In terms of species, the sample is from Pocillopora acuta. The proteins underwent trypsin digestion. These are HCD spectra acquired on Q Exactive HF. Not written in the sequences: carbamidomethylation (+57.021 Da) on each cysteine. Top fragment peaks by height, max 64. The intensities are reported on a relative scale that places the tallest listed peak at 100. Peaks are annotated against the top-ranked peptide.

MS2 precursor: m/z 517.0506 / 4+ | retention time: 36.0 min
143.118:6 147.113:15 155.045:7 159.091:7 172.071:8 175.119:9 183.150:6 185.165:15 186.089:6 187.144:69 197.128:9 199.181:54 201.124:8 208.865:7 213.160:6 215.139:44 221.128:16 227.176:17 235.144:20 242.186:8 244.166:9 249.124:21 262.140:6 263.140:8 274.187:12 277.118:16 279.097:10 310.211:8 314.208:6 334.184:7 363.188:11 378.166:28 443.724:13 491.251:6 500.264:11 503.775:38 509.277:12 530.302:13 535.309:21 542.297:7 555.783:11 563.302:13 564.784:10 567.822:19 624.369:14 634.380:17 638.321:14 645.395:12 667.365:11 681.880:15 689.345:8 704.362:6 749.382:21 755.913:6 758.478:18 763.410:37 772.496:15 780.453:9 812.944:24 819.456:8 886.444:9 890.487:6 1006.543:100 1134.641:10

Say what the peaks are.
- y8+, 1006.543
- internal-LT-CO, 187.144
- a2+, 199.181
- internal-LT, 215.139
- y8++, 503.775
- y12++, 763.410
- internal-VYD, 378.166
- y13++, 812.944
- internal-VY-CO, 235.144
- y9++, 567.822
- b2+, 227.176
- y11++, 681.880
- internal-LV-CO, 185.165
- y10++, 624.369
- y4+, 530.302
- y12+++, 509.277
- y5+, 667.365
- y9+, 1134.641
- internal-YD, 279.097
- y6+, 780.453
- internal-LT-H2O, 197.128
- y1+, 175.119
- internal-VY, 263.140
- b3-H2O+, 310.211
- internal-IK, 242.186
- y5++, 334.184
- y13+++, 542.297
- internal-TLV, 314.208
- internal-LVYD, 491.251
- internal-LV, 213.160

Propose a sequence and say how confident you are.
LLTLVYDIKPELHQNLR [0.99]
Apparently also in the isolation window: GNTFELHWSITDK (3+, m/z 516.59): y1+ 147.113, b2+ 172.071, y2+ 262.140, y3+ 363.188, y5+ 563.302, y6+ 749.382, y7+ 886.444